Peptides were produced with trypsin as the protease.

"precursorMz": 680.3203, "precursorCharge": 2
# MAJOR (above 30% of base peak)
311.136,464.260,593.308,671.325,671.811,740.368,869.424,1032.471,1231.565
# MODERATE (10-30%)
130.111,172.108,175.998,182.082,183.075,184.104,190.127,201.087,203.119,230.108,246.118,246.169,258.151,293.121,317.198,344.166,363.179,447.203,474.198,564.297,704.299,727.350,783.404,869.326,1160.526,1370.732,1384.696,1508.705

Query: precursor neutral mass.
Neutral mass: 1358.626 Da; formula: (m/z − 1.00728) × 2.

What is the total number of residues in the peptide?
Its length is 11 residues.

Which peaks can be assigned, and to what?
y3 +AAR = 317.198, y4 +F = 464.260, y5 +E = 593.308, y6 +F = 740.368, y7 +E = 869.424, y8 +Y = 1032.471, y9 +Q = 1160.526, y10 +A = 1231.565, b2-NH3 = 183.075, b3-NH3 = 311.136, b4-NH3 = 474.198, a2 = 172.108, p-H2O 2+ = 671.325, p-NH3 2+ = 671.811

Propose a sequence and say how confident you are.
QAQYEFEFAAR
Posterior probability: 99%